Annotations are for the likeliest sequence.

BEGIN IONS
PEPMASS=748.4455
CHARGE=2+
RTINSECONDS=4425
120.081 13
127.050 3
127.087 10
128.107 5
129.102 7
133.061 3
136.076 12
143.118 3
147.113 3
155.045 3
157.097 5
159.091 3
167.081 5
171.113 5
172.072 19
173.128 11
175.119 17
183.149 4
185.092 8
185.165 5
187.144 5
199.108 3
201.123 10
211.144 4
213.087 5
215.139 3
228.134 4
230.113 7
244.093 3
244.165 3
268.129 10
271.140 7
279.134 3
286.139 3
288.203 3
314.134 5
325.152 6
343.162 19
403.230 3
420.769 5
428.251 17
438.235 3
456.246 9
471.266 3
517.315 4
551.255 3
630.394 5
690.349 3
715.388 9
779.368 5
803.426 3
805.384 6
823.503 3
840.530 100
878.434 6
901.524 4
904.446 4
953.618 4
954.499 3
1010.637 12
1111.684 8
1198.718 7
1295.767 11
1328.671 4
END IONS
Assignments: 175.12 is y1 +R, 288.20 is y2 +L, 517.32 is y4 +TQ, 630.39 is y5 +L, 840.53 is y7 +PI, 420.77 is y7++, 953.62 is y8 +I, 1010.64 is y9 +G, 1111.68 is y10 +T, 1198.72 is y11 +S, 1295.77 is y12 +P, 201.12 is b2 +VT, 823.50 is y7-NH3, 173.13 is a2, 143.12 is internal-GI-CO, 157.10 is internal-PS-CO, 167.08 is internal-PS-H2O, 171.11 is internal-GI, 183.15 is internal-IP-CO, 185.09 is internal-PS, 187.14 is internal-LT-CO, 199.11 is internal-TP, 211.14 is internal-IP, 215.14 is internal-LT, 230.11 is internal-TQ, 268.13 is internal-TPS-H2O, 286.14 is internal-TPS, 343.16 is internal-PSTG, 456.25 is internal-PSTGI
Assignment: VTPSTGIPILTQLR - very high, 99%
Formula: C67H118N18O20
Monoisotopic mass: 1494.8770 Da
Intensity explained: 60%
Bonds covered: 10 of 13
Source protein: Uncharacterized protein (PTSG_12985, F2UPD3)
Protein positions: 148-161
Measured neutral mass: 1494.876 Da
Order not fixed by the main ion series: V1-T2, P8-I9, T11-Q12

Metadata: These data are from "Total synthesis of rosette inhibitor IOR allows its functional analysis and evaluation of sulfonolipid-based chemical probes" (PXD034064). The peptides come from proteins digested with trypsin.